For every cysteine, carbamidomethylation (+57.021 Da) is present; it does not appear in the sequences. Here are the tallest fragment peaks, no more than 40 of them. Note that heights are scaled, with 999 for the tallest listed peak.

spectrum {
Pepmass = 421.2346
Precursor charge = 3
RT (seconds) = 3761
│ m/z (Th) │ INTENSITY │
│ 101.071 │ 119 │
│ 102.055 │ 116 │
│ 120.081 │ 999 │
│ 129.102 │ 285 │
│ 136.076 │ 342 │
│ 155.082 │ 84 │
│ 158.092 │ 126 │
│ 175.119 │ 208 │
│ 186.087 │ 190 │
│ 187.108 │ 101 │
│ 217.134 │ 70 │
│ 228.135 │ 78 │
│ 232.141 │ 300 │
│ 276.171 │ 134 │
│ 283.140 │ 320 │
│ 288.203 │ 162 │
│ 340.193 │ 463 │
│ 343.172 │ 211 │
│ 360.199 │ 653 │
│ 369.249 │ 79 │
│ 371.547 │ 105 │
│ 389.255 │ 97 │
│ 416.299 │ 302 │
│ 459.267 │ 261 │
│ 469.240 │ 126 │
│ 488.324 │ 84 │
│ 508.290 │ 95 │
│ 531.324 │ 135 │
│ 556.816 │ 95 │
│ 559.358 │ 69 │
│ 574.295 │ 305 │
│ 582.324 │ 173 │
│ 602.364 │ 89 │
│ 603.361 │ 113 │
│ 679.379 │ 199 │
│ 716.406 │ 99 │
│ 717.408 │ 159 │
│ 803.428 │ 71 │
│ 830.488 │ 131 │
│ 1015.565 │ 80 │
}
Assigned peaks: {"175.119": "y1 +R", "232.141": "y2 +G", "360.199": "y3 +Q", "459.267": "y4 +V", "574.295": "y5 +D", "276.171": "b2 +FK", "389.255": "b3 +L", "488.324": "b4 +V", "559.358": "b5 +A", "803.428": "b7 +ED", "158.092": "y1-NH3", "343.172": "y3-NH3", "186.087": "internal-QG", "228.135": "internal-VQ", "101.071": "imm. Q", "102.055": "imm. E", "120.081": "imm. F"}
Best candidate: FKLVAEDVQGR
Assignment confidence: very strong, 99%
Lower-ranked matches: none found
Modifications: none; Theoretical neutral mass: 1260.6826 Da; Error: -0.5 ppm; Matched intensity: 51%; Cleavages seen: 9 of 10; From protein: Small ribosomal subunit protein eS1 (DPMN_115966, A0A9D4KNV9)
Probable second peptide in the scan: FPGQLNADLRK/3 at m/z 420.23, with y3 416.299, y4 531.324, y5 602.364, y6 716.406

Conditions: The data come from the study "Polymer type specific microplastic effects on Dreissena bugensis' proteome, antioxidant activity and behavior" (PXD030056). The sample was prepared from Dreissena rostriformis bugensis. Sample conditions: material: digestive gland. Digestion: trypsin. Acquisition instrument: Q Exactive HF-X.